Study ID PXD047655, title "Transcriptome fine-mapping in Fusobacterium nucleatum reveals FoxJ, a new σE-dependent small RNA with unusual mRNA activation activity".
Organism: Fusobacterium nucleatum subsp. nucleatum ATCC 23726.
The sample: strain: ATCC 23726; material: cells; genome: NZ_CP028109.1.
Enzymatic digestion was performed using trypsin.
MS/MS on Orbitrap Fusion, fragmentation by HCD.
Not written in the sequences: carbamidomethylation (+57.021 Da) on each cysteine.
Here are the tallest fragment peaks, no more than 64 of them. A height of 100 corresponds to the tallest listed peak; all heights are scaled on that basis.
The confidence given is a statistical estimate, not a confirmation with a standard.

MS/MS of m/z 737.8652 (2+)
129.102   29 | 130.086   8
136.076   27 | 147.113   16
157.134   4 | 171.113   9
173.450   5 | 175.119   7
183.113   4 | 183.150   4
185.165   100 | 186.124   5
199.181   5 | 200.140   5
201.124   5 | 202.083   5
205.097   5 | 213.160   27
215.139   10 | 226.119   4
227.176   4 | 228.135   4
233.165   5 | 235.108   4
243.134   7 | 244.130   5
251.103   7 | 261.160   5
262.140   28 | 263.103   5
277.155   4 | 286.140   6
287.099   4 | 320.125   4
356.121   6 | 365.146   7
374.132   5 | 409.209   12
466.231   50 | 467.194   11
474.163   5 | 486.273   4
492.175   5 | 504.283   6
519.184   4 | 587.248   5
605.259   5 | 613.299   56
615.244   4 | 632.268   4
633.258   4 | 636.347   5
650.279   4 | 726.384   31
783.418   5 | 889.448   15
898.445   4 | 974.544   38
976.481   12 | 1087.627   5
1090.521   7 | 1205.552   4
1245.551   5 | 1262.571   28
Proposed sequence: VLGDNSYLFGFDK
Assignment confidence: very strong, 99%
Modifications: none; Chemical formula: C69H99N15O21; Theoretical neutral mass: 1473.7140 Da; Precursor mass error: +1.3 ppm; Source protein: MORN repeat protein (HMPREF0397_0361, D5RAX6); Location: 72-84; Protein's organism: Fusobacterium nucleatum; Measured neutral mass: 1473.716 Da
Assignments: 129.10 y1-18; 130.09 y1-17; 136.08 Y immonium; 147.11 y1; 171.11 internal-LG; 185.17 a2; 202.08 internal-NS; 205.10 internal-FG; 213.16 b2; 233.17 internal-LF-28; 235.11 internal-FD-28; 244.13 y2-18; 251.10 internal-SY; 261.16 internal-LF; 262.14 y2; 263.10 internal-FD; 277.16 internal-YL; 286.14 internal-LGD; 287.10 internal-GDN; 320.13 internal-GFD; 365.15 internal-NSY; 374.13 internal-GDNS; 409.21 y3; 466.23 y4; 467.19 internal-FGFD; 613.30 y5; 726.38 y6; 889.45 y7; 976.48 y8; 1090.52 y9; 1205.55 y10; 1245.55 y11-17; 1262.57 y11